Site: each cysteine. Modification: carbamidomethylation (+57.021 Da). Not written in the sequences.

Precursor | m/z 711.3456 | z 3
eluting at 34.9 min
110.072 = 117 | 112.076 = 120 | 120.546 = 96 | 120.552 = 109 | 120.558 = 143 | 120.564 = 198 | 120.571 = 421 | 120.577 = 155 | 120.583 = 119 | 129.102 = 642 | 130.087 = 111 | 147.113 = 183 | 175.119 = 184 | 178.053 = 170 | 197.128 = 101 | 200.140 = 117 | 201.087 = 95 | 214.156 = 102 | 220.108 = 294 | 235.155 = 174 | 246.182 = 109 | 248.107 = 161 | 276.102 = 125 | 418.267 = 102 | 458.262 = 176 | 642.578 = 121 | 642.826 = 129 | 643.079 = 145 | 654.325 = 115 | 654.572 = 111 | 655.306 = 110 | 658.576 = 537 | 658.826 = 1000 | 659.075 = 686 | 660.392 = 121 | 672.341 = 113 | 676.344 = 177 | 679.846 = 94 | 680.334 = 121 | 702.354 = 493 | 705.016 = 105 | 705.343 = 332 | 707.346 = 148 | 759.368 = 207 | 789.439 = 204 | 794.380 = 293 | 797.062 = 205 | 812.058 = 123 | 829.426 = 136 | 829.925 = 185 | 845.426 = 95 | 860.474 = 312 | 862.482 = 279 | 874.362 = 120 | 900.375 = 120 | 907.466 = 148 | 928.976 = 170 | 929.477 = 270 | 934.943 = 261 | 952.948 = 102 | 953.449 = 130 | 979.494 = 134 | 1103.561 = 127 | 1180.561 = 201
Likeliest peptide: VHSEEYEK(fo)NQAEIEATVK (prob. 40%); something unlisted (prob. 60%)
Precursor neutral mass: 2131.015 Da
Fragment assignments: 110.07: imm(H), 129.10: y1-H2O, 130.09: y1-NH3, 147.11: y1, 246.18: y2, 418.27: y4, 660.39: y6, 705.34: prec-H2O^3, 789.44: y7, 860.47: y8, 874.36: b7

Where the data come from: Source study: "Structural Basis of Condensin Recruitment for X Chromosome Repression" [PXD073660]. Material from Caenorhabditis elegans was analysed. Sample conditions: treatment: BS3 cross-linking; dose: 0.5 mM BS3; extract: in-gel trypsin digest of cross-linked bands. Protein digestion was performed with trypsin. What were the spectra measured on? Orbitrap Ascend.